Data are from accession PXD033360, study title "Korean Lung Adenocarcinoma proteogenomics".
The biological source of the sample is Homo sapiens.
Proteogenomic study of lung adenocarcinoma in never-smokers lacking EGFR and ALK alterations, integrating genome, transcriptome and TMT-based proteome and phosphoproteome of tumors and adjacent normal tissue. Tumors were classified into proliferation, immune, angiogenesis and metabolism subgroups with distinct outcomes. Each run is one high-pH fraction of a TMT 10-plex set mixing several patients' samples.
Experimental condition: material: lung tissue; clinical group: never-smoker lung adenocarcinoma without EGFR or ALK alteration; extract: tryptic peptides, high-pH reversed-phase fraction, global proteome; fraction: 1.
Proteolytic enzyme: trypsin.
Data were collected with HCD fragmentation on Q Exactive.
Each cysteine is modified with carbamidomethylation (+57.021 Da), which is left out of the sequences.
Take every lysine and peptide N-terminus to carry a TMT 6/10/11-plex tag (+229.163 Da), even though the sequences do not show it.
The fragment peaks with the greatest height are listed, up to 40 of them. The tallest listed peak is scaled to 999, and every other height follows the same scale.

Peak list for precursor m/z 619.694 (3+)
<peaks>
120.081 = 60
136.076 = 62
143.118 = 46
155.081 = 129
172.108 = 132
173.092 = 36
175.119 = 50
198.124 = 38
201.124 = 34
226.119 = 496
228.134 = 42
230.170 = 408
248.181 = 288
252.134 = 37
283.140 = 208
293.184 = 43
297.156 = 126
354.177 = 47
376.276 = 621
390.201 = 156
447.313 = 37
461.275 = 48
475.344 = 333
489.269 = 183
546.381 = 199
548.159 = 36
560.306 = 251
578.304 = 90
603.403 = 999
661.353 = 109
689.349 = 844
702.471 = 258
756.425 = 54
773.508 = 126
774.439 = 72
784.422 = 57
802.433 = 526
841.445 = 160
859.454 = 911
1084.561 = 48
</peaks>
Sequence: CVAELGPQAVGAVK, 0.99
Elemental formula: C76[13C]8H143N19[15N]2O23S; Bond coverage: 12 of 13; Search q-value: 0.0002; Protein match: Secretoglobin family 3A member 1 (SCGB3A1, Q96QR1); Residues: 78-91; Observed mass: 1856.060 Da
Fragment assignments: 155.08 is internal GP, 198.12 is internal PQ-CO, 226.12 is internal PQ, 228.13 is internal AVG, 230.17 is whole tag, 283.14 is internal GPQ, 297.16 is internal PQA, 354.18 is internal GPQA, 376.28 is y1, 390.20 is b1, 461.28 is a2, 475.34 is y2, 489.27 is b2, 546.38 is y3, 560.31 is b3, 603.40 is y4, 661.35 is a4, 689.35 is b4, 702.47 is y5, 773.51 is y6, 774.44 is a5, 784.42 is b5-H2O, 802.43 is b5, 841.45 is b6-H2O, 859.45 is b6, 1084.56 is b8